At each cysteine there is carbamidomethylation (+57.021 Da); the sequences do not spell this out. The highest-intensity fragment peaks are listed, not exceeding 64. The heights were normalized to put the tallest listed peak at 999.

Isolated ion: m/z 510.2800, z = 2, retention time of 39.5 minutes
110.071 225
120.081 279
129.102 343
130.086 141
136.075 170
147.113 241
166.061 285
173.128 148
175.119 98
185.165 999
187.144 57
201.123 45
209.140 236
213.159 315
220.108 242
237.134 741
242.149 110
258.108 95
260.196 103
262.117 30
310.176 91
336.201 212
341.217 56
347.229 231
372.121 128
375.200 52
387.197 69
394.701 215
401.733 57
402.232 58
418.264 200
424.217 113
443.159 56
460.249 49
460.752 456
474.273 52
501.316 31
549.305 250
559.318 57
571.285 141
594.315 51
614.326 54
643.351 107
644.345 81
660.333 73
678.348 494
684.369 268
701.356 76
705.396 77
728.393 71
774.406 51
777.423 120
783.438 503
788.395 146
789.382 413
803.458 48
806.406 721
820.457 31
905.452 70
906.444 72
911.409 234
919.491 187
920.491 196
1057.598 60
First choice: VLQEMASLK isolated at M+1 (very likely)
Modifications: none
Chemical formula: C44H79N11O14S
Matched intensity: 52%
Cleavages seen: 8 of 8
Source protein: Putative ATP-dependent RNA helicase DHX57 (DHX57, Q6P158)
Location: 1155-1163
Taxon: Homo sapiens
Neutral mass: 1018.545 Da (M+1 peak)
Residues whose order the peaks leave open: none
Peak annotations:
110.071 225 n/a
120.081 279 n/a
129.102 343 y1-18
130.086 141 y1-17
136.075 170 n/a
147.113 241 y1
166.061 285 n/a
173.128 148 n/a
175.119 98 n/a
185.165 999 a2
187.144 57 n/a
201.123 45 y4-17^2
209.140 236 n/a
213.159 315 b2
220.108 242 n/a
237.134 741 n/a
242.149 110 internal LQ
258.108 95 internal QE
260.196 103 y2
262.117 30 n/a
310.176 91 n/a
336.201 212 n/a
341.217 56 b3
347.229 231 y3
372.121 128 n/a
375.200 52 n/a
387.197 69 n/a
394.701 215 y7-18^2
401.733 57 n/a
402.232 58 n/a
418.264 200 y4
424.217 113 n/a
443.159 56 n/a
460.249 49 y8^2
460.752 456 y8^2 isotope
474.273 52 n/a
501.316 31 n/a
549.305 250 y5
559.318 57 n/a
571.285 141 n/a
594.315 51 n/a
614.326 54 n/a
643.351 107 n/a
644.345 81 n/a
660.333 73 y6-18
678.348 494 y6
684.369 268 n/a
701.356 76 n/a
705.396 77 n/a
728.393 71 n/a
774.406 51 n/a
777.423 120 n/a
783.438 503 n/a
788.395 146 y7-18
789.382 413 y7-17
803.458 48 n/a
806.406 721 y7
820.457 31 n/a
905.452 70 n/a
906.444 72 n/a
911.409 234 n/a
919.491 187 y8
920.491 196 y8 isotope
1057.598 60 n/a

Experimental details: The material is from Homo sapiens. Proteolytic enzyme: trypsin. Precursors were fragmented using HCD.